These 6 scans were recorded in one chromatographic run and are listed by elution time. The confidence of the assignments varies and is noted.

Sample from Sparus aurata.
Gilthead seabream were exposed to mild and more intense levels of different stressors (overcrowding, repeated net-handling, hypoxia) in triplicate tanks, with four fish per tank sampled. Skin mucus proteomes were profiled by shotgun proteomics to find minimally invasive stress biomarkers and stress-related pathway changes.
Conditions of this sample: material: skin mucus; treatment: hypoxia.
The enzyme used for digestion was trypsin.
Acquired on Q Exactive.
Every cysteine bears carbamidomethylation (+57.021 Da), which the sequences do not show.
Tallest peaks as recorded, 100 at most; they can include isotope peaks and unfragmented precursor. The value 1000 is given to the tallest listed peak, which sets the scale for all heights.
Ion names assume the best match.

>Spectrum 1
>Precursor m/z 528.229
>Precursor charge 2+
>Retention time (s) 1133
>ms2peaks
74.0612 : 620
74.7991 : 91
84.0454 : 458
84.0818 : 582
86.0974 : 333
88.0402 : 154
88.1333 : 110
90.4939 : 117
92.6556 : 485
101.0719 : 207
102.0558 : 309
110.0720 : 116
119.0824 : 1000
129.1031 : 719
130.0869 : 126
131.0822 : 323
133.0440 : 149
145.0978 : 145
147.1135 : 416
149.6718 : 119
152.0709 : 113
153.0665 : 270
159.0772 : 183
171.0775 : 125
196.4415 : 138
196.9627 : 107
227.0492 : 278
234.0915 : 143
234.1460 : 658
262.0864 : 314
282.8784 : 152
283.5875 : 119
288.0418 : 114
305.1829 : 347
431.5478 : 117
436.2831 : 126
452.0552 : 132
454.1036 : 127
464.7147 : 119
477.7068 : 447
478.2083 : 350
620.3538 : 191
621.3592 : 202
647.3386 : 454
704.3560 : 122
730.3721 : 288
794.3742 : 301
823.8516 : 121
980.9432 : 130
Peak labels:
| m/z | ion |
|---|---|
| 129.1031 | y1-H2O |
| 234.1460 | y2 |
| 74.0612 | a1 |
| 84.0818 | Imm-K-NH3 |
| 647.3386 | y6 |
| 477.7068 | y8++ |
| 147.1135 | y1 |
| 478.2083 | y8++ isotope |
| 305.1829 | y3 |
| 86.0974 | Imm-L/I |
| 262.0864 | b2 |
| 794.3742 | y7 |
| 730.3721 | y7-CH4SO |
| 88.0402 | Imm-D |
| 133.0440 | Imm-C(cam) |
| 234.0915 | a2 |
| 130.0869 | y1-NH3 |
Best match: TCM(ox)DNLASK (confidence 99%)
Theoretical neutral mass: 1054.4423 Da; Bond coverage: 6 of 8; Order not shown by the fragments: D4-L6

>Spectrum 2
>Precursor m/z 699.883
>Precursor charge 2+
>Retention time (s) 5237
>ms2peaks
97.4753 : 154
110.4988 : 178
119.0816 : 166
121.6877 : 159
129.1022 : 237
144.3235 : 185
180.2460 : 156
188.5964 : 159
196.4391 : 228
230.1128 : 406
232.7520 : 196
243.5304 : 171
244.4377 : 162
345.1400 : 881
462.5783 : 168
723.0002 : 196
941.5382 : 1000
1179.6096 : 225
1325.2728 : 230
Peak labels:
| m/z | ion |
|---|---|
| 941.5382 | y9 |
| 345.1400 | b3 |
| 230.1128 | b2 |
Best match: TQDLPDVVVAVSR (confidence 90%)
Theoretical neutral mass: 1397.7514 Da; Bond coverage: 3 of 12; Order not shown by the fragments: T1-Q2, P5-R13

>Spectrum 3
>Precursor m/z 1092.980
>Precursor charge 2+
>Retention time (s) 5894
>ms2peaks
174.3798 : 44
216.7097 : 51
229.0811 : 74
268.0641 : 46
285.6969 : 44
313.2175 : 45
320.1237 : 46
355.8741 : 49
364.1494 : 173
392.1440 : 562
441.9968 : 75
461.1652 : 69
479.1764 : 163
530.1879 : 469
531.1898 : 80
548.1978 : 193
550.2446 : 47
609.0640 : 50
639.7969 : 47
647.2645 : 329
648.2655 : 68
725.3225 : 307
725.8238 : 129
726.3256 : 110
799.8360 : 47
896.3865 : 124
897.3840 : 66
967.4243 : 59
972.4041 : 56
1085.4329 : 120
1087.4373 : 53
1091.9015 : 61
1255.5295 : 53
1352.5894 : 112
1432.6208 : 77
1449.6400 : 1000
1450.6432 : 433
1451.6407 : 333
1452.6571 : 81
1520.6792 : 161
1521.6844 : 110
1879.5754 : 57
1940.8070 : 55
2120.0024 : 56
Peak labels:
| m/z | ion |
|---|---|
| 1449.6400 | y15 |
| 392.1440 | b3 |
| 1450.6432 | y15 isotope |
| 1451.6407 | y15 2nd isotope |
| 647.2645 | b6-H2O |
| 725.3225 | y6 |
| 548.1978 | b5-H2O |
| 364.1494 | a3 |
| 479.1764 | b4 |
| 1520.6792 | y16 |
| 896.3865 | y9 |
| 1352.5894 | y14 |
| 726.3256 | y6 isotope |
| 1521.6844 | y16 isotope |
| 1432.6208 | y15-NH3 |
| 229.0811 | b2 |
| 461.1652 | b4-H2O |
| 648.2655 | b6-H2O isotope |
| 897.3840 | y9 isotope |
| 967.4243 | y10 |
| 1255.5295 | y13 |
Best match: (ac)-ADYSSVAPPSSNAGGGMNDAFK (confidence 90%)
Theoretical neutral mass: 2183.9430 Da; Bond coverage: 10 of 21; Order not shown by the fragments: A1-D2, S5-V6, S10-N12, M17-K22

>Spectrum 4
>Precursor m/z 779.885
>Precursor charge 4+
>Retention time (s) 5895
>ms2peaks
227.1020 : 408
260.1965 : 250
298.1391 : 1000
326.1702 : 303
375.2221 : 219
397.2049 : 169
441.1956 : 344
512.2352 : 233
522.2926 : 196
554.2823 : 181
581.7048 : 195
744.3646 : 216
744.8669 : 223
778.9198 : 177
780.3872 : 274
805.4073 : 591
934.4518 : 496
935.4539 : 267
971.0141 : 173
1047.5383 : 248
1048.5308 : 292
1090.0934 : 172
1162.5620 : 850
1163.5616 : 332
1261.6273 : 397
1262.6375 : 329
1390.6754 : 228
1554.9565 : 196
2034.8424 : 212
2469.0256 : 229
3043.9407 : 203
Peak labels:
| m/z | ion |
|---|---|
| 1162.5620 | y10 |
| 805.4073 | y7 |
| 934.4518 | y8 |
| 227.1020 | int(PE) |
| 1261.6273 | y11 |
| 441.1956 | int(PEVD) |
| 1163.5616 | y10 isotope |
| 1262.6375 | y11 isotope |
| 326.1702 | y5++ |
| 935.4539 | y8 isotope |
| 260.1965 | y2 |
| 1047.5383 | y9 |
| 1390.6754 | y12 |
| 744.8669 | y13++ isotope |
| 375.2221 | y3 |
| 744.3646 | y13++ |
| 522.2926 | y4 |
| 554.2823 | b11-H2O++ |
| 397.2049 | int(IEGP) |
Best match: GDVDASLPKIEGDM(ox)KGPEVDIEGPEFDIK (confidence 90%)
Theoretical neutral mass: 3115.4907 Da; Bond coverage: 11 of 28; Order not shown by the fragments: G1-G16, G23-P24, I28-K29

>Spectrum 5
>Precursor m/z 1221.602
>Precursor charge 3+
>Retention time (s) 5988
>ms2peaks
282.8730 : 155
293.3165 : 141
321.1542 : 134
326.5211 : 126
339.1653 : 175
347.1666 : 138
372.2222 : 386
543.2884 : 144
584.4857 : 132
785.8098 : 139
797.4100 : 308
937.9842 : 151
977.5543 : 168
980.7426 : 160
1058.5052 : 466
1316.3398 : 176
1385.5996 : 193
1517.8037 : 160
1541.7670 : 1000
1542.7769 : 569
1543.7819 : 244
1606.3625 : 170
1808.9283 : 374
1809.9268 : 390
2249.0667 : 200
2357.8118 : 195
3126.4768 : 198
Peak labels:
| m/z | ion |
|---|---|
| 1541.7670 | y15 |
| 1542.7769 | y15 isotope |
| 1058.5052 | y10 |
| 1809.9268 | y18 isotope |
| 372.2222 | y3 |
| 1808.9283 | y18 |
| 797.4100 | y7 |
| 1543.7819 | y15 2nd isotope |
| 1385.5996 | b14 |
Best match: VEIADDEESPASAAPASTLPAVPVTSVSSSPQAEPQK (confidence 60%)

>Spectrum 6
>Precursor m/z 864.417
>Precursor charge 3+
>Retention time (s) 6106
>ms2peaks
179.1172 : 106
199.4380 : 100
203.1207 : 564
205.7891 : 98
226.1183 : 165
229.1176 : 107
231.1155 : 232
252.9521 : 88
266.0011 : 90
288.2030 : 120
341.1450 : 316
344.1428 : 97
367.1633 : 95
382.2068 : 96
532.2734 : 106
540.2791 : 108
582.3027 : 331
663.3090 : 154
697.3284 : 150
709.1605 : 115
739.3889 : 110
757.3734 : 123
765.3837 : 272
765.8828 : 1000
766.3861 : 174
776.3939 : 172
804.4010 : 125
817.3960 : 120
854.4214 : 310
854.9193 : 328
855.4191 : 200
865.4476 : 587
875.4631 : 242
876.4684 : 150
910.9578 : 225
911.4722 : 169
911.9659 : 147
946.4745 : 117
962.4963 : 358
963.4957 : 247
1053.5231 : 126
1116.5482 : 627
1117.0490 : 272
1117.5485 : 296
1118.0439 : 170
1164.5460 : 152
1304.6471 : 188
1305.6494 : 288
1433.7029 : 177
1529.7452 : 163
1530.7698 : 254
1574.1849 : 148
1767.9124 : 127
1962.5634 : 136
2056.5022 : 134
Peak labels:
| m/z | ion |
|---|---|
| 1116.5482 | y19++ |
| 203.1207 | a2 |
| 582.3027 | y4 |
| 854.9193 | y14++ isotope |
| 341.1450 | int(PEN) |
| 854.4214 | y14++ |
| 1117.5485 | y19++ 2nd isotope |
| 1117.0490 | y19++ isotope |
| 231.1155 | b2 |
| 910.9578 | y15++ |
| 855.4191 | y14++ 2nd isotope |
| 1118.0439 | y19++ 3rd isotope |
| 697.3284 | y5 |
| 946.4745 | y16++ |
Best match: MVEPENAITTTPLRPEDDYFPR (confidence 90%)
Theoretical neutral mass: 2590.2374 Da; Bond coverage: 7 of 21; Order not shown by the fragments: M1-V2, P4-N6, T9-D17, Y19-R22